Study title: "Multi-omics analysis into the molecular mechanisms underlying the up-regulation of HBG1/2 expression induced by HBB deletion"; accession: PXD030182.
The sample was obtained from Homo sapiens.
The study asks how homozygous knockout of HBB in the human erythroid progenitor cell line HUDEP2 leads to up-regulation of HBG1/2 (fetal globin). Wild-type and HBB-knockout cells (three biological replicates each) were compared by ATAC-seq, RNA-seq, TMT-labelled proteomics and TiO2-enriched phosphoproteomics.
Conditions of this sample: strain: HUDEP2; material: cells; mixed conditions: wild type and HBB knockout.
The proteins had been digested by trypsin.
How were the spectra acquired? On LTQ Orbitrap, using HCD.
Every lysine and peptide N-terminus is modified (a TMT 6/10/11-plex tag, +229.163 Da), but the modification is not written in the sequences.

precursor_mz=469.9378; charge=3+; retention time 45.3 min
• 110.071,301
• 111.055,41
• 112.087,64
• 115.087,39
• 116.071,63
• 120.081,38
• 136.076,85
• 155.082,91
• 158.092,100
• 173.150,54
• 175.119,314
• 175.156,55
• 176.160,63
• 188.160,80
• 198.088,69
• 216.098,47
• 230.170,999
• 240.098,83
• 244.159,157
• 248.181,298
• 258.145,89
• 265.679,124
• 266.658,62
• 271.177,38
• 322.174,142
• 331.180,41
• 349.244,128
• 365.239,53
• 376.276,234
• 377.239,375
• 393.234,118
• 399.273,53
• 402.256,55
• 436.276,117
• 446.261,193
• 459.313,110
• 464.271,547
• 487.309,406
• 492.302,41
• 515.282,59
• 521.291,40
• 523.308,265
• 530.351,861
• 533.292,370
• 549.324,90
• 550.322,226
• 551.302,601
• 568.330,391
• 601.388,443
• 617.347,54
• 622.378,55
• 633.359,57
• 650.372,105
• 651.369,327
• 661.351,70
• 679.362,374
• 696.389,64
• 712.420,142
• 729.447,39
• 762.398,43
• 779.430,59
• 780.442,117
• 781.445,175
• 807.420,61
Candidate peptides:
- FSSQQAAT[Dehydrated]K: 0.90
Elemental formula: C57[13C]8H104N14[15N]2O18; Calculated monoisotopic mass: 1406.7924 Da; Matched intensity: 60%; Protein match: PC4 and SFRS1-interacting protein (PSIP1, O75475); Organism: Homo sapiens; Order not fixed by the main ion series: none
Fragment annotation: y1 376.276 | y2 459.313 | y3 530.351 | y3^2+ 265.679 | y4 601.388 | y5 729.447 | b1 377.239 | b2 464.271 | b3 551.302 | b4 679.362 | b5 807.420 | y5-17 712.420 | b2-18 446.261 | b3-18 533.292 | b4-18 661.351 | a1 349.244 | a2 436.276 | a3 523.308 | a4 651.369 | a5 779.430 | internal AT[Dehydrated] 155.082 | internal SQ-18 198.088 | internal SQ 216.098 | imm(F) 120.081 | whole tag 230.170